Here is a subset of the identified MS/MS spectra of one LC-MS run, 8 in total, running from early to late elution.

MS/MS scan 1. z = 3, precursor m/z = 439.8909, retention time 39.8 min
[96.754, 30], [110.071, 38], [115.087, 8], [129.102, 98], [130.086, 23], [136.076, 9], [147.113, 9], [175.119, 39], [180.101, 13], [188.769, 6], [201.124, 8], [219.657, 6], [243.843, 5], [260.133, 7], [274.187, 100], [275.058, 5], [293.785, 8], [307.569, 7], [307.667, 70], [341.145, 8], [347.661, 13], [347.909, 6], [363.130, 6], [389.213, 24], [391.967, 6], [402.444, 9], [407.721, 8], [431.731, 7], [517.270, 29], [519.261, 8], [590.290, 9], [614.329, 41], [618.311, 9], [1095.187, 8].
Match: KVSM(ox)GANPQDVR (confidence 0.99)
Precursor error: +0.1 ppm | Backbone bonds with an ion: 7 of 11
Fragment matches: 274.187: y2, 307.667: y5^2+, 614.329: y5, 175.119: y1, 517.270: y4, 389.213: y3, 590.290: b6, 519.261: b5, 341.145: PQD internal, 260.133: b5^2+, 363.130: SM(ox)GA internal

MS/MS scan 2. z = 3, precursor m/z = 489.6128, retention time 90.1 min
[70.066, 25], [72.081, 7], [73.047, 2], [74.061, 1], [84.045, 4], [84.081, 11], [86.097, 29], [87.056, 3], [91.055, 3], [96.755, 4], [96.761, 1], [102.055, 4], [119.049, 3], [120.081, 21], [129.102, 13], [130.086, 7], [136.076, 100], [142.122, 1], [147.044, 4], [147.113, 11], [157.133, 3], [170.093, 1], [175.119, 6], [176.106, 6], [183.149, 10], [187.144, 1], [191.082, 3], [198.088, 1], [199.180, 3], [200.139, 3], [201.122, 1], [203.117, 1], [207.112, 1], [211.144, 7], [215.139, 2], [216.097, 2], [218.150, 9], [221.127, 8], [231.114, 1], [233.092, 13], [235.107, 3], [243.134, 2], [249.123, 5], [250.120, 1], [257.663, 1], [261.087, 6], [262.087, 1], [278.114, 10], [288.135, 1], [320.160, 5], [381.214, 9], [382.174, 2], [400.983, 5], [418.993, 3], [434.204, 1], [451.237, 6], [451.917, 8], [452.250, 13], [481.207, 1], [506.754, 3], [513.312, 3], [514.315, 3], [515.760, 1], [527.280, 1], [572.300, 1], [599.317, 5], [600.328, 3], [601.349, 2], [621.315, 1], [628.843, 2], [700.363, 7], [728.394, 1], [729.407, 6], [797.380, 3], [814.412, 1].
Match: IPLIEPDEEKRK (confidence 0.90)
Precursor error: +1.7 ppm | Backbone bonds with an ion: 6 of 11
Fragment matches: 86.097: L/I immonium, 70.066: P immonium, 129.102: y1-H2O, 84.081: K-NH3 immonium, 147.113: y1, 183.149: a2, 451.917: y11^3+, 130.086: y1-NH3, 211.144: b2, 451.237: y7^2+, 84.045: E-H2O immonium, 102.055: E immonium, 506.754: y8-H2O^2+, 628.843: y10^2+, 74.061: y1^2+, 515.760: y8^2+, 572.300: y9^2+
Likely co-fragmented peptide: YNTFAYAK [z=2] - 218.150: y2, 278.114: b2, 381.214: y3, 452.250: y4, 599.317: y5, 700.363: y6, 814.412: y7

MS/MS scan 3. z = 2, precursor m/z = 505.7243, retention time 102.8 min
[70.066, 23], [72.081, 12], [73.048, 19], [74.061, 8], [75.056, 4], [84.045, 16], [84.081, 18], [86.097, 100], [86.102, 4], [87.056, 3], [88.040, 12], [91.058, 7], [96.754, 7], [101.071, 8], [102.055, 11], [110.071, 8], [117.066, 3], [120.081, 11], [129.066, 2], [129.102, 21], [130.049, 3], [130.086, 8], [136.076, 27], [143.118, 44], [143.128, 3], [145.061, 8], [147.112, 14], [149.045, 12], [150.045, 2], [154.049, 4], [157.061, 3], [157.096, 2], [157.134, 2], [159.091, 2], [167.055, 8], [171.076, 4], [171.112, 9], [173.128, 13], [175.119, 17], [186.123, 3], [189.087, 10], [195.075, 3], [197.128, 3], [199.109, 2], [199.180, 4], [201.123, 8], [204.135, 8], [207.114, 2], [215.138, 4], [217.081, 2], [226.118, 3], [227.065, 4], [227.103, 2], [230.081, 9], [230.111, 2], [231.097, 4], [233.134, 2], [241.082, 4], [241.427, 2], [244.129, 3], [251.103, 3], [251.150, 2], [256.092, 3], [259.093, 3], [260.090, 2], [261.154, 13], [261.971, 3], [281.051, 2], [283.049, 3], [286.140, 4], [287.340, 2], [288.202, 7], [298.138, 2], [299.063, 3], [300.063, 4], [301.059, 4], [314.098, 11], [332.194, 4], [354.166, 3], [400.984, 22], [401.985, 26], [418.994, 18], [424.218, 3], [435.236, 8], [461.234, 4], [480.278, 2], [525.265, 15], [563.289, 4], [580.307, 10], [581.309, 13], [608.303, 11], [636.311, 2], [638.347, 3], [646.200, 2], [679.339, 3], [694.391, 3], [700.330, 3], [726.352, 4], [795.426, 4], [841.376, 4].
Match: (ac)-SDSAFEGAGK (confidence 0.90)
Precursor error: -1.2 ppm | Backbone bonds with an ion: 7 of 9
Fragment matches: 129.102: y1-H2O, 84.081: K-NH3 immonium, 84.045: E-H2O immonium, 147.112: y1, 88.040: D immonium, 314.098: b3-H2O, 608.303: y6, 102.055: a1, 120.081: F immonium, 204.135: y2, 130.086: y1-NH3, 227.065: b2-H2O, 461.234: y5, 332.194: y4, 130.049: b1, 186.123: y2-H2O, 679.339: y7, 217.081: a2
Likely co-fragmented peptide: GIDYQPYR [z=2] - 171.112: b2, 175.119: y1, 286.140: b3, 435.236: y3, 563.289: y4, 726.352: y5

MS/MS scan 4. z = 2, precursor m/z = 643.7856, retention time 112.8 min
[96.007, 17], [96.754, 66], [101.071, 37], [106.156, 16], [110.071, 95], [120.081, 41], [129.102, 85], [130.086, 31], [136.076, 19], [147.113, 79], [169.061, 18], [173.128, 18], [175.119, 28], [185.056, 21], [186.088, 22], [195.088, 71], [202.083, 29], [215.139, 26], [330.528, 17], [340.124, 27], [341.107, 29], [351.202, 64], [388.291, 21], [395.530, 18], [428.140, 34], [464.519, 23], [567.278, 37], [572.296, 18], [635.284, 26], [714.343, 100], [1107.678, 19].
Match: QGGDSQFTDGFK (confidence 0.90)
Precursor error: -0.7 ppm | Backbone bonds with an ion: 5 of 11
Fragment matches: 714.343: y6, 129.102: y1-H2O, 147.113: y1, 351.202: y3, 120.081: F immonium, 101.071: a1, 567.278: y5, 428.140: b5-NH3, 130.086: y1-NH3, 341.107: b4-NH3, 340.124: b4-H2O, 186.088: b2, 169.061: b2-NH3

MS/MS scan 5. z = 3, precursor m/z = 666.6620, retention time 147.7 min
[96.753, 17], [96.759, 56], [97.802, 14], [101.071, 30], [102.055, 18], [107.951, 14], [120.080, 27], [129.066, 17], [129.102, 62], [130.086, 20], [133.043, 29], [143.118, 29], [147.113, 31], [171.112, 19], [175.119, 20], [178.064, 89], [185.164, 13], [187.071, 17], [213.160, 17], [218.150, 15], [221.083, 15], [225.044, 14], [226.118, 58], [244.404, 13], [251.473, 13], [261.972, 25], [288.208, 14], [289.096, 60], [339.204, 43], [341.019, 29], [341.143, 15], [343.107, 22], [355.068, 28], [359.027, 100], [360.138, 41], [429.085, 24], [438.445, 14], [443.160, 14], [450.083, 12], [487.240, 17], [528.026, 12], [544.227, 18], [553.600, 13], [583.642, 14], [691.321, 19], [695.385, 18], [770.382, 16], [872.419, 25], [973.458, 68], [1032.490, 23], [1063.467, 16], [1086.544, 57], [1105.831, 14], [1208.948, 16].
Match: C(cam)QAVDPQIITGSHDSTIR (confidence 0.90)
Precursor error: +0.3 ppm | Backbone bonds with an ion: 8 of 17
Fragment matches: 973.458: y9, 289.096: b2, 1086.544: y10, 339.204: PQI internal, 360.138: b3, 101.071: Q immonium, 133.043: a1, 872.419: y8, 343.107: b3-NH3, 175.119: y1, 487.240: y9^2+, 770.382: y14^2+, 341.143: DPQ internal, 288.208: y2

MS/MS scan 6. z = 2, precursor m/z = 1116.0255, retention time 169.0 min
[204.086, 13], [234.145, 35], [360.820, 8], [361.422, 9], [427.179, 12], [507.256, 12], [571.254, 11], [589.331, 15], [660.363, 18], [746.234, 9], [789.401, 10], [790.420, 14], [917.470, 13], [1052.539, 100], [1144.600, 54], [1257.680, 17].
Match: EVDTNNDGEINIQEANQISK (confidence 0.90)
Precursor error: +0.7 ppm | Backbone bonds with an ion: 6 of 19
Fragment matches: 1144.600: y10, 234.145: y2, 660.363: y6, 1257.680: y11, 589.331: y5, 917.470: y8, 427.179: b4-H2O

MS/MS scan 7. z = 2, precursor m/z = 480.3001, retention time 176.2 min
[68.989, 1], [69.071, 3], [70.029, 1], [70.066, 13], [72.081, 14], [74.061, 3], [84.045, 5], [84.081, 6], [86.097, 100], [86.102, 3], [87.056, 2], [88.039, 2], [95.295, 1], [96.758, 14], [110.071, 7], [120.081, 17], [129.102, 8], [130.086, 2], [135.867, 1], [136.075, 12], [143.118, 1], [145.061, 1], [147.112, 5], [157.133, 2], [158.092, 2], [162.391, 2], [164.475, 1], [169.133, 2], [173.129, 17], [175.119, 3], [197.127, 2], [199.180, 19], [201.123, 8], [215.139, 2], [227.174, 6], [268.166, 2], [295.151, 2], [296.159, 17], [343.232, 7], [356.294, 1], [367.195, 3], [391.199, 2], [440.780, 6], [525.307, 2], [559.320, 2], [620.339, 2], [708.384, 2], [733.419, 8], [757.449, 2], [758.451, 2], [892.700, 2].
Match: ILLYNPVK (confidence 0.90)
Precursor error: +0.5 ppm | Backbone bonds with an ion: 4 of 7
Fragment matches: 86.097: L/I immonium, 199.180: a2, 72.081: V immonium, 70.066: P immonium, 136.075: Y immonium, 129.102: y1-H2O, 733.419: y6, 343.232: y3, 84.081: K-NH3 immonium, 227.174: b2, 147.112: y1, 87.056: N immonium, 620.339: y5, 169.133: PV-CO internal, 197.127: PV internal, 130.086: y1-NH3

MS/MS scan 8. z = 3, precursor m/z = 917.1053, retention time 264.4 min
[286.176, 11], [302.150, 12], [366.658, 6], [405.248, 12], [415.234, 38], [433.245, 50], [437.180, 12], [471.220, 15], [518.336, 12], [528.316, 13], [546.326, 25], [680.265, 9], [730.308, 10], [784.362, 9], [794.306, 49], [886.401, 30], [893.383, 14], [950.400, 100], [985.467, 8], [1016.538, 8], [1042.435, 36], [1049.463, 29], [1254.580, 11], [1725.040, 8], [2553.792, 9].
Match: IATFIPASAGSPESEELVGVNNEM(ox)DR (confidence 0.90)
Precursor error: +1.0 ppm | Backbone bonds with an ion: 10 of 25
Fragment matches: 950.400: y8, 433.245: b4, 794.306: y6, 415.234: b4-H2O, 886.401: y8-CH4SO, 1049.463: y9, 546.326: b5, 471.220: PASAGS internal, 893.383: y7, 528.316: b5-H2O, 405.248: a4, 518.336: a5, 437.180: y3, 286.176: b3, 730.308: y6-CH4SO, 680.265: y5, 985.467: y9-CH4SO, 1016.538: b11

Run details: The biological source of the sample is Trichoplax sp. H2. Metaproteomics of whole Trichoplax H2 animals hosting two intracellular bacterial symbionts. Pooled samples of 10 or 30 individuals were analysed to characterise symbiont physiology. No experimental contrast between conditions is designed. Conditions of this sample: material: whole animals. The protease used was trypsin. MS/MS on Q Exactive, fragmentation by HCD.